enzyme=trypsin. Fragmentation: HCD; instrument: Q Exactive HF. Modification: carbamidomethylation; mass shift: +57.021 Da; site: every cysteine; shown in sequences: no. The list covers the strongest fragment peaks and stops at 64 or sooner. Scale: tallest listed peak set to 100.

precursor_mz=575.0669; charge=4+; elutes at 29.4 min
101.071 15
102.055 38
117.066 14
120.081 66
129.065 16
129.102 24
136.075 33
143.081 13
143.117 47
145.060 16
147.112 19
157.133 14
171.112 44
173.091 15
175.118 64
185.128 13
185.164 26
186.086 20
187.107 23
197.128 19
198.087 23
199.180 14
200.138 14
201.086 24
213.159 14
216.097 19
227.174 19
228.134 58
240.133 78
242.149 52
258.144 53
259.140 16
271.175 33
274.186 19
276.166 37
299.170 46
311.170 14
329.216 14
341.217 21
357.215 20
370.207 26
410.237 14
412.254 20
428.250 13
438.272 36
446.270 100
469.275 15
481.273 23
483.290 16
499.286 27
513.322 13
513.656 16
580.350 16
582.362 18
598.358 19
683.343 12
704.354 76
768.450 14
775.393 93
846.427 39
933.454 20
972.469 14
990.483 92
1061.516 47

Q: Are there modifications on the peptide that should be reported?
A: No, none to report.

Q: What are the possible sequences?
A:
#1 GSIVAAVIGAVAGGLAGSAAEEGLTR (prob. 0.99)

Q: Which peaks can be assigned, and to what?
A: [(101.071, "int(GA-CO)"), (102.055, "Imm-E"), (117.066, "a2"), (129.065, "int(GA)"), (143.081, "int(AA)"), (143.117, "int(VA-CO)"), (145.060, "b2"), (157.133, "int(LA-CO)"), (171.112, "int(VA)"), (173.091, "int(AE-CO)"), (175.118, "y1"), (185.128, "int(LA)"), (185.164, "int(IV-CO)"), (186.086, "int(AGG)"), (198.087, "int(AGS-H2O)"), (201.086, "int(AE)"), (213.159, "int(IV)"), (216.097, "int(AGS)"), (228.134, "int(GAV)"), (240.133, "b3-H2O"), (242.149, "int(VAA)"), (258.144, "b3"), (259.140, "y2-NH3"), (276.166, "y2"), (299.170, "int(GAVA)"), (329.216, "a4"), (341.217, "int(VAAV)"), (357.215, "b4"), (410.237, "b5-H2O"), (428.250, "b5"), (446.270, "y4"), (481.273, "b6-H2O"), (499.286, "b6"), (580.350, "b7-H2O"), (598.358, "b7"), (704.354, "y6"), (768.450, "b9"), (775.393, "y7"), (846.427, "y8"), (933.454, "y9"), (972.469, "y10-H2O"), (990.483, "y10"), (1061.516, "y11")]

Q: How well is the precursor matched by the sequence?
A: The calculated value is m/z 575.0669, and the resulting error is -0.1 ppm.

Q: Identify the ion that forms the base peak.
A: The m/z 446.270 peak is y4, meaning the last 4 residues (GLTR), charge 1+.

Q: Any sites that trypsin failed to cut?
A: No.

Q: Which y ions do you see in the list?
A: y1, y2, y4, y6, y7, y8, y9, y10 and y11.